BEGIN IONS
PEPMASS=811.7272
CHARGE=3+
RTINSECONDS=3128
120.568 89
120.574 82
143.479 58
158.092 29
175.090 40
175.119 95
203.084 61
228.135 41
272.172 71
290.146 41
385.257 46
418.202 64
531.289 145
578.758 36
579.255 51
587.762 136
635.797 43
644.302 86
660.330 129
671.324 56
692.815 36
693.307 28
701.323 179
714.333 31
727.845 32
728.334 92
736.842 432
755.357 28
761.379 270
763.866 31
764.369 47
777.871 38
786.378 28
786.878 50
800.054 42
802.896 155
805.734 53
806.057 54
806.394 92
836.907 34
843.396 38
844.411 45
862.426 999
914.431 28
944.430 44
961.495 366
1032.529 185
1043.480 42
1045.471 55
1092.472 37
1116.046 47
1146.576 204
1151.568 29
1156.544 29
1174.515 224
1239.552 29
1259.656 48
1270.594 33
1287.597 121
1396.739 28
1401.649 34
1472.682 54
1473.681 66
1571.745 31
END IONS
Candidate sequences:
#1 MAENIRDNTELNAVTTELQDR [0.99]
Mods: none; Molecular formula: C98H165N31O39S; Theoretical neutral mass: 2432.1602 Da; Error: -0.2 ppm; Explained intensity: 81%; Bond coverage: 15 of 20; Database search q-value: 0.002; Protein: Chromosome condensation protein dpy-27 (dpy-27, P48996); Protein positions: 540-560; Species: Caenorhabditis elegans; Measured neutral mass: 2432.160 Da
Labelled peaks:
  862.426 y7
  736.842 b13++
  961.495 y8
  761.379 y6
  1174.515 b10
  1146.576 y10
  1032.529 y9
  701.323 b12++
  531.289 y4
  587.762 b10++
  660.330 y5
  1287.597 b11
  175.119 y1
  728.334 b13-NH3++
  806.394 precursor-NH3+++ 13C
  644.302 b11++
  1473.681 b13 13C
  418.202 y3
  203.084 b2
  1045.471 b9
  806.057 precursor-NH3+++
  1472.682 b13
  579.255 b10-H2O++ 13C
  786.878 b14++ 13C
  1259.656 y11
  1116.046 y19++
  844.411 y7-H2O
  944.430 b8
  228.135 internal NI
  290.146 y2
  175.090 a2
  777.871 b14-NH3++
  578.758 b10-H2O++
  692.815 b12-NH3++
  1401.649 b12
  836.907 b15++
  727.845 b13-H2O++
  1571.745 b14
  1151.568 y20++
  158.092 y1-NH3
  786.378 b14++

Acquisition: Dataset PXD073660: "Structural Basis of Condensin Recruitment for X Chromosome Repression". organism=Caenorhabditis elegans. Recorded for this sample: treatment: BS3 cross-linking; dose: 0.5 mM BS3; extract: in-gel trypsin digest of cross-linked bands. Enzymatic digestion was performed using trypsin. The peptides were measured on Orbitrap Ascend.